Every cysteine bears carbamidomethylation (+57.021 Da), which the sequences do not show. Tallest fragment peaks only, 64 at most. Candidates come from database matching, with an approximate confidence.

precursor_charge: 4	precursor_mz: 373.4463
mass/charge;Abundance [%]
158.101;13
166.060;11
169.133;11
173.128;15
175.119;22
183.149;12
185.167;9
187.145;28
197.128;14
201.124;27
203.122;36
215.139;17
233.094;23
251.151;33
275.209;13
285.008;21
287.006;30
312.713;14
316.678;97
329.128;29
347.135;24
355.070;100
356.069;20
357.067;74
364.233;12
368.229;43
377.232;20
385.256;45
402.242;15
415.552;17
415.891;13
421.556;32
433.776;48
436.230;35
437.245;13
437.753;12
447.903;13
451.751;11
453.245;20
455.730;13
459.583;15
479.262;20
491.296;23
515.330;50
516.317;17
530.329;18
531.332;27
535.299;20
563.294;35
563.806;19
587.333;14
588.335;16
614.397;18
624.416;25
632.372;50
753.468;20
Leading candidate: MTNYDIEHVIKK
How sure: very high
Runners-up: nothing close
Molecular formula: C66H107N17O20S
Precursor error: -2.5 ppm
Backbone bonds with an ion: 7 of 11
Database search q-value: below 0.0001
Precursor neutral mass: 1489.756 Da
Assigned peaks: {"233.094": "b_2", "275.209": "y_2", "312.713": "y_5(2+)", "329.128": "b_3-H2O", "347.135": "b_3", "368.229": "y_6-H2O(2+)", "377.232": "y_6(2+)", "433.776": "y_7(2+)", "479.262": "int IEHV", "491.296": "y_8(2+)", "563.806": "y_9-H2O(2+)", "624.416": "y_5", "753.468": "y_6"}

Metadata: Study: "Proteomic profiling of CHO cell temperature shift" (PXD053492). Origin (species): Cricetulus griseus. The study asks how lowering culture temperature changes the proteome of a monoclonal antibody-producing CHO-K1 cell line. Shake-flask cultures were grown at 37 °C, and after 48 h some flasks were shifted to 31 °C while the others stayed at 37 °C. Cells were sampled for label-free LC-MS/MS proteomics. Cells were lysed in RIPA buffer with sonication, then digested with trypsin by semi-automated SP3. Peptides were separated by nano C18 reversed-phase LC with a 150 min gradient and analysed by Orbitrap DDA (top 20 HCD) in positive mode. Recorded for this sample: strain: CHO-K1 (monoclonal antibody producing); material: cells; medium: SFM-II; treatment: 37 °C (no shift). Protein cleavage by trypsin. Acquisition: HCD on Orbitrap Eclipse.